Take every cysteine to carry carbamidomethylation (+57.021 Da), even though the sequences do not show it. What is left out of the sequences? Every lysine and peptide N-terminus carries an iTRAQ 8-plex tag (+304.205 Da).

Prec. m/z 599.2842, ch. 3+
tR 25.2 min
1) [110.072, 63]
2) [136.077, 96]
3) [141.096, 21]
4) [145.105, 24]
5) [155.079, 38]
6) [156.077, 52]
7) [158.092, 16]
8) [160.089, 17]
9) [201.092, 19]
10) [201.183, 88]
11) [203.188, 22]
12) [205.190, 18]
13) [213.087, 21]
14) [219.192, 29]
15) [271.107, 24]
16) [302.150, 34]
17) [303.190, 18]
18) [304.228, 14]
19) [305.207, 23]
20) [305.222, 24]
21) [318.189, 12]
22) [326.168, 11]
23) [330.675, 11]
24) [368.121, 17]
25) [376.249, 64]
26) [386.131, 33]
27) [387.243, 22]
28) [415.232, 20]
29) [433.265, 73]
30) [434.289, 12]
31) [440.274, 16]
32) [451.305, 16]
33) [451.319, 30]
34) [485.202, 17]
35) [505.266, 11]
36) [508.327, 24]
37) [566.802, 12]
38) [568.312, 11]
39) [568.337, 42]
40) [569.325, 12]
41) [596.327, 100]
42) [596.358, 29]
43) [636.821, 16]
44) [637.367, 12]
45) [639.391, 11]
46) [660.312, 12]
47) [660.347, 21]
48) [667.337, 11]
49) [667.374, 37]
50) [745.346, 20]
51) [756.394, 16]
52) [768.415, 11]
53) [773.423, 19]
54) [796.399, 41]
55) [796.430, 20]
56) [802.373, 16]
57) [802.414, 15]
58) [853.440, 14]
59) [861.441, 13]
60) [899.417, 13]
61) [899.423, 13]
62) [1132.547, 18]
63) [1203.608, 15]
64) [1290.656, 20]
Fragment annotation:
156.077,y1+
271.107,y2+
386.131,y3+
485.202,y4+
745.346,y6+
802.373,y7+
899.423,y8+
376.249,b1+
433.265,b2+
596.327,b3+
667.374,b4+
796.399,b5+
368.121,y3-H2O+
568.337,a3+
768.415,a5+
302.150,PGF internal
415.232,PGFL internal
110.072,imm(H)
136.077,imm(Y)
Best hit: AGYAETPGFLVDDH
Confidence: very strong, 99%
Mods: only the fixed ones; Precursor mass error: -23.6 ppm; Bonds covered: 12 of 13; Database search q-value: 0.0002; Taxon: Arachis hypogaea; Residues whose order the peaks leave open: F9-L10

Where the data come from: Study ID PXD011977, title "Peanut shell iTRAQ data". Sample source (organism): Arachis hypogaea. Experimental condition: run type: fraction series; material: shell; extract: high-pH reversed-phase peptide fraction; itraq channels: mixed treatment conditions. The digest was prepared with trypsin. Acquisition was done on TripleTOF 5600.